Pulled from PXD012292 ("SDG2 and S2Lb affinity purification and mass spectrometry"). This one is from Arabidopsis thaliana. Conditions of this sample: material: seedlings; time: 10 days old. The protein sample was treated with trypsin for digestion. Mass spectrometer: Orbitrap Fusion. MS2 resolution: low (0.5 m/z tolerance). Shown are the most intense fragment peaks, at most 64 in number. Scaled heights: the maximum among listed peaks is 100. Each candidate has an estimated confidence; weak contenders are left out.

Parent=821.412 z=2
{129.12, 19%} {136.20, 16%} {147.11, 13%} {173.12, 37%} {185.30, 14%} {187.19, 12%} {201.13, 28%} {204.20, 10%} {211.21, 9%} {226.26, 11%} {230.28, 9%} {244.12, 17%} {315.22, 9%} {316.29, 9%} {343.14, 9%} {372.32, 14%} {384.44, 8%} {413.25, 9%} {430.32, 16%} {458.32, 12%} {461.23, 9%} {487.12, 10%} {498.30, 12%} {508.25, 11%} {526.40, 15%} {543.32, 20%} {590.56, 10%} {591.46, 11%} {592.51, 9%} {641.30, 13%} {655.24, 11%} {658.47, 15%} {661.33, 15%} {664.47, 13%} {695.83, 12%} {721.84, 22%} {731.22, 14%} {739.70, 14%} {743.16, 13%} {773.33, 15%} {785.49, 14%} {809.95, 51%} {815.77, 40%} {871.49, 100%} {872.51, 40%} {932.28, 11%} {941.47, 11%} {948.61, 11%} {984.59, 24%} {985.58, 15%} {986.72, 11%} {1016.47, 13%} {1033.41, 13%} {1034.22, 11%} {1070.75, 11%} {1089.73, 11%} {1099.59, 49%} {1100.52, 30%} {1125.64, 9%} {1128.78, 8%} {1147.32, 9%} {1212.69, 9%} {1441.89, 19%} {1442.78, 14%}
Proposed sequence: TVDNLDLPLAEGC[+57.0215]PK
How sure: 99%
Molecular formula: C70H116N18O25S; Calculated mass: 1640.8080 Da; Matched intensity: 45%; Bond coverage: 9 of 14; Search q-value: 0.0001; Order not shown by the fragments: T1-V2, D3-N4, P8-L9, A10-E11, G12-C13
Peak labels: 129.12 (y1-H2O), 147.11 (y1), 173.12 (a2), 201.13 (b2), 226.26 (y2-H2O), 244.12 (y2), 413.25 (b4-NH3), 430.32 (b4), 461.23 (y4), 543.32 (b5), 641.30 (b6-NH3), 658.47 (b6), 661.33 (y6), 871.49 (y8), 872.51 (y8 M+1), 984.59 (y9), 985.58 (y9 M+1), 1099.59 (y10), 1100.52 (y10 M+1), 1212.69 (y11)